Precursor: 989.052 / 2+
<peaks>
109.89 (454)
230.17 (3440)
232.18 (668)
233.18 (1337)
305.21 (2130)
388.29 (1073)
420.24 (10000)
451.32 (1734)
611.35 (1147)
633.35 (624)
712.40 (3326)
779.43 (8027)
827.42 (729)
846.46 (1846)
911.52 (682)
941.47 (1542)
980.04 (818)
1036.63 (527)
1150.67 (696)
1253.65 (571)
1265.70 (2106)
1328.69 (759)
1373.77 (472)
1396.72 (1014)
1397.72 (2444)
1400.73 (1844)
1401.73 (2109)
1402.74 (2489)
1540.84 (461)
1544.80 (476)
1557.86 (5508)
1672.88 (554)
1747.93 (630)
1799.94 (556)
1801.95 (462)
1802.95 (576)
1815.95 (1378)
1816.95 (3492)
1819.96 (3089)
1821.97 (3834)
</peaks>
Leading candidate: (+304.21)-DPSK(+304.21)NDTC(+57.02)K(+304.21)
Match probability: 0.99
Elemental formula: C65[13C]21H144N16[15N]6O27S; Matched intensity: 55%; Bond coverage: 7 of 8; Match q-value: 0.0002; Protein: Cytochrome b5 type B (CYB5B, O43169); Residues: 112-120; Organism: Homo sapiens; Precursor neutral mass: 1976.089 Da; Residues the ladder does not order: P2-S3
Interpreted peaks: 305.21: whole tag, 420.24: b1+, 451.32: y1+, 611.35: y2+, 633.35: b6++, 712.40: y3+, 779.43: y8++, 827.42: y4+, 846.46: internal PSK(+304.21)ND, 941.47: y5+, 980.04: p-H2O++, 1036.63: b4+, 1150.67: b5+, 1265.70: b6+, 1373.77: y6+, 1540.84: y8-NH3+, 1557.86: y8+

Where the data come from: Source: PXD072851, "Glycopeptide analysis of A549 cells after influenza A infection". Proteins were cut into peptides with trypsin. Fragmentation used: HCD.